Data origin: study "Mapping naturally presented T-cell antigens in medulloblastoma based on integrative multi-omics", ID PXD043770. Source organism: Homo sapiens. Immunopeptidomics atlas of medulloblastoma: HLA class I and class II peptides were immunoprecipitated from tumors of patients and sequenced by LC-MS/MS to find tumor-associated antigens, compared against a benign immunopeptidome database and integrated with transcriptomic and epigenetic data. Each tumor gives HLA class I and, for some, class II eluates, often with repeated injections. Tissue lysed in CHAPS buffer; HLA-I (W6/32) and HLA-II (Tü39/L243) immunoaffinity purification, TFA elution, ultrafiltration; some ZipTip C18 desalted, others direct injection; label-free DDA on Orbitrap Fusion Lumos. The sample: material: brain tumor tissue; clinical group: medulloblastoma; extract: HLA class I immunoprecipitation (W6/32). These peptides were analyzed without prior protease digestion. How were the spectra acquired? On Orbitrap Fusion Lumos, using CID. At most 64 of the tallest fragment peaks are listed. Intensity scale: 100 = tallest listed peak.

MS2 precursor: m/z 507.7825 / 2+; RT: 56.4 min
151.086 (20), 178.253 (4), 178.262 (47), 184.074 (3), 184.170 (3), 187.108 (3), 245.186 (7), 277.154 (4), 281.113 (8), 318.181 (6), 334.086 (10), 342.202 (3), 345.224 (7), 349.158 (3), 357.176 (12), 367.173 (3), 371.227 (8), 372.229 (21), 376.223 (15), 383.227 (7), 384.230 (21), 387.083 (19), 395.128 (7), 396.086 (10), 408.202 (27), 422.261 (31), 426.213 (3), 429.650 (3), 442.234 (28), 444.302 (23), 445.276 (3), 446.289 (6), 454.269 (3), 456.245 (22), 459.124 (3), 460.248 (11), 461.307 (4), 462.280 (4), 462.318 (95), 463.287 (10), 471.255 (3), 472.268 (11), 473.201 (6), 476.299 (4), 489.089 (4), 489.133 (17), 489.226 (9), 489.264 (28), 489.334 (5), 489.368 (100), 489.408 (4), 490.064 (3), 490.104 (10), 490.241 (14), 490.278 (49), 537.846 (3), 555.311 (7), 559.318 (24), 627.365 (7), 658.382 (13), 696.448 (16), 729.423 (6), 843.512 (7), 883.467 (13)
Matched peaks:
m/z 345.224: y3
m/z 460.248: y4
m/z 559.318: y5
m/z 658.382: y6
m/z 729.423: y7
m/z 357.176: b4
m/z 456.245: b5
m/z 555.311: b6
m/z 883.467: b9
m/z 442.234: b9(2+)
m/z 187.108: a2
Candidate: DVAAVVDGRL (confidence 99%)
Formula: C43H75N13O15
Calculated mass: 1013.5506 Da
Precursor error: -0.1 ppm
Matched intensity: 17%
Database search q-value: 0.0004
Protein: Glutamine--fructose-6-phosphate aminotransferase [isomerizing] 1 (GFPT1, Q06210)
Observed mass: 1013.550 Da